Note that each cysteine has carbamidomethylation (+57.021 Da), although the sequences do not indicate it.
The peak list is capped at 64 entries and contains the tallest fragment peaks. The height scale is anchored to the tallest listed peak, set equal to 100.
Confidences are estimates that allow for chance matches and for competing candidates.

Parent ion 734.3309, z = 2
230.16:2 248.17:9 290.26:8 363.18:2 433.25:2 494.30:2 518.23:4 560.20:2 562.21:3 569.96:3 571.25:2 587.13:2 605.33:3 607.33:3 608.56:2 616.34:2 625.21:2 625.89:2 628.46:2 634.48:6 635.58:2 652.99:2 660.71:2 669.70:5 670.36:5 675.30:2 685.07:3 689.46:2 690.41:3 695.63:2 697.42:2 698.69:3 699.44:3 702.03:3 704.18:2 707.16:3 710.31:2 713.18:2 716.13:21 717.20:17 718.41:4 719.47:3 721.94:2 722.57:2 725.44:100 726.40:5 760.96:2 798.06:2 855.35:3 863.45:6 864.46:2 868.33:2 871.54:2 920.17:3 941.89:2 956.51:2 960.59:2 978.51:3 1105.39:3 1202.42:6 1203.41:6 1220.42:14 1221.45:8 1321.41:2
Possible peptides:
1) EAECDKQLMDTK 90%
Modifications: only the fixed ones
Molecular formula: C58H98N16O24S2
Calculated monoisotopic mass: 1466.6381 Da
Mass error: +6.2 ppm
Share of listed intensity explained: 62%
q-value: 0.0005
Observed mass: 1466.647 Da
Order taken from the database: K6-Q7
What each peak is: 248.17 -> y2, 363.18 -> y3, 494.30 -> y4, 569.96 -> y9++, 607.33 -> y5, 634.48 -> y10++, 669.70 -> y11++, 716.13 -> b6-NH3, 725.44 -> precursor-H2O++, 863.45 -> y7, 864.46 -> y7 13C, 956.51 -> b8-H2O, 978.51 -> y8, 1105.39 -> b9, 1202.42 -> b10-H2O, 1203.41 -> b10-NH3, 1220.42 -> b10, 1221.45 -> b10 13C, 1321.41 -> b11

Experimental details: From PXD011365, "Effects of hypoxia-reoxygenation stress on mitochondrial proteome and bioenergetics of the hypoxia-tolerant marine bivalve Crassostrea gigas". Source organism: Magallana gigas. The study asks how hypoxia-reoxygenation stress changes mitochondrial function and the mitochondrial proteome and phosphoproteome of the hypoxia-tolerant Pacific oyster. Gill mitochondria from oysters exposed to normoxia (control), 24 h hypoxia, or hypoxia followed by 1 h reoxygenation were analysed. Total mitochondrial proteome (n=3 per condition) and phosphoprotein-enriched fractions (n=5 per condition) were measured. Experimental condition: material: gill mitochondria; extract: phosphoprotein-enriched mitochondrial proteins. The proteins underwent trypsin digestion. Low-resolution MS/MS; allow 0.5 m/z on fragment masses.